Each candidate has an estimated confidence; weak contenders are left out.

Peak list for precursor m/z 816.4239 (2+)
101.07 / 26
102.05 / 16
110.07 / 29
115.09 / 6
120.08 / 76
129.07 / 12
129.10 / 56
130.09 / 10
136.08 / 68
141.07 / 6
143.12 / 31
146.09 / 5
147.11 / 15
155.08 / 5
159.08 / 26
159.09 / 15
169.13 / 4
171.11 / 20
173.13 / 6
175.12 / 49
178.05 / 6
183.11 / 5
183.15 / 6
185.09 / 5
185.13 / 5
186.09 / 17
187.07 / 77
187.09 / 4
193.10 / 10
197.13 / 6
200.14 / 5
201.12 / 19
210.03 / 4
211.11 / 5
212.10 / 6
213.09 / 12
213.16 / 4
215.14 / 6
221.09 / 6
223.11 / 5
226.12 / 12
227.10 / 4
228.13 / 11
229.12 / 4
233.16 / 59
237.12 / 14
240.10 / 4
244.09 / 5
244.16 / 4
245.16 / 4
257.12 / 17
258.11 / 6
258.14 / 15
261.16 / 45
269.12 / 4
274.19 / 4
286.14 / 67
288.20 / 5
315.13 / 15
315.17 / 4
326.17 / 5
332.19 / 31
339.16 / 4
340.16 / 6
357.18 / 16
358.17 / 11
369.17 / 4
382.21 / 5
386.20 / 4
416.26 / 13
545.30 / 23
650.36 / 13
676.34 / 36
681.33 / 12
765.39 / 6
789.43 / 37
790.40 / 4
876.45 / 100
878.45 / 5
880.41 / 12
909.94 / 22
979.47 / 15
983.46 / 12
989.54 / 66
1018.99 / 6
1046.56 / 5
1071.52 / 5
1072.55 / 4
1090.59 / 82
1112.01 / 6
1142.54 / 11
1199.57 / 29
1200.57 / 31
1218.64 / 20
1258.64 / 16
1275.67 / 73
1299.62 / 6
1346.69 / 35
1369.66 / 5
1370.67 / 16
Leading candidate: GEVAGQTLSLMEQLR (prob. 0.99)
Theoretical neutral mass: 1630.8349 Da
Matched intensity: 54%
Backbone bonds with an ion: 13 of 14
Protein match: Glutamine--tRNA ligase (Qars1, Q8BML9)
Precursor neutral mass: 1630.833 Da
Peak labels: imm(Q) = 101.07 | imm(E) = 102.05 | internal AG = 129.07 | internal VA-28 = 143.12 | a2 = 159.08 | internal VA = 171.11 | internal LS-28 = 173.13 | y1 = 175.12 | internal LS-18 = 183.11 | internal GQ = 186.09 | b2 = 187.07 | internal TL-18 = 197.13 | internal LS = 201.12 | internal EV-18 = 211.11 | internal TL = 215.14 | internal VAG = 228.13 | internal EV = 229.12 | internal EQ-18 = 240.10 | internal AGQ = 257.12 | internal EQ = 258.11 | a3 = 258.14 | b3 = 286.14 | y2 = 288.20 | b4-18 = 339.16 | b4 = 357.18 | internal AGQT = 358.17 | y3 = 416.26 | y4 = 545.30 | y5 = 676.34 | y6 = 789.43 | y7 = 876.45 | y8 = 989.54 | y9 = 1090.59 | y10 = 1218.64 | y11-17 = 1258.64 | y11 = 1275.67 | y12 = 1346.69

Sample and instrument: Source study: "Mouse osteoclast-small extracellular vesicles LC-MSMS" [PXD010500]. Source species: Mus musculus. Sample details: strain: RAW264.7; material: small extracellular vesicles from maturing osteoclasts; treatment: RANKL 100 ng/mL and M-CSF 10 ng/mL; medium: alpha-MEM with 10% FBS; extract: 100,000 g pellet, tryptic digest. Digestion was done with trypsin. Acquisition was done on Q Exactive.